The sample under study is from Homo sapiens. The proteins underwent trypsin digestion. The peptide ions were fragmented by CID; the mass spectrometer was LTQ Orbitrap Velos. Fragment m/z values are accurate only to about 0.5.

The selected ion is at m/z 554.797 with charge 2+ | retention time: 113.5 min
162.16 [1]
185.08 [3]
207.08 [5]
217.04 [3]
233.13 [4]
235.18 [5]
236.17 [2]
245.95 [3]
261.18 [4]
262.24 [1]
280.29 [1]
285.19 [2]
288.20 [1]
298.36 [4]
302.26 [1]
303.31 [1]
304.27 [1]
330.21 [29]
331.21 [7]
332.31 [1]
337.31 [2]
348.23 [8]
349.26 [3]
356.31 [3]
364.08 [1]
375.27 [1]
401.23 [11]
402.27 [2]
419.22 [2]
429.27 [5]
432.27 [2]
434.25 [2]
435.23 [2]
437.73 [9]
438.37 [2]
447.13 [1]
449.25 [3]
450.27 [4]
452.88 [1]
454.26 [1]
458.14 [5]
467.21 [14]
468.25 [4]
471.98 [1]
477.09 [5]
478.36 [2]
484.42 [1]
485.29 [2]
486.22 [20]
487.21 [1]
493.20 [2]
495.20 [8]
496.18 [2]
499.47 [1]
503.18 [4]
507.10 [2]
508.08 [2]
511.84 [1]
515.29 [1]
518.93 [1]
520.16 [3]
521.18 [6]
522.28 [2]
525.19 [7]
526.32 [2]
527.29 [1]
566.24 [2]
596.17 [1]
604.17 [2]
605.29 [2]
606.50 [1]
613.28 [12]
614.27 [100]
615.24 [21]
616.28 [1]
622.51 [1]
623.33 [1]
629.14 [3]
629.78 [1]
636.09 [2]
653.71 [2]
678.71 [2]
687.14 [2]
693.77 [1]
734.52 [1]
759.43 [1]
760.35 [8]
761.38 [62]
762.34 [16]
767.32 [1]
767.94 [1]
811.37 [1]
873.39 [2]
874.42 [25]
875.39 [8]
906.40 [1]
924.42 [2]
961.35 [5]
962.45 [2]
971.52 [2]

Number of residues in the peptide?
10 residues in total.

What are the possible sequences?
  FSLFAGGMLR[Label:13C(6)15N(4)] - 99%

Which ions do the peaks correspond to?
y6 (614.27), y7 (761.38), b3-H2O (330.21), y8 (874.42), y6+i (615.24), y4 (486.22), y7+i (762.34), a4 (467.21), y8²⁺ (437.73), b4 (495.20), b3 (348.23), y8+i (875.39), b2 (235.18), a2 (207.08), y3 (429.27), b2-H2O (217.04), y1 (185.08), b6-H2O (605.29), b5 (566.24), b4+i (496.18), y4+i (487.21)

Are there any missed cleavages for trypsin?
Missed cleavages: none.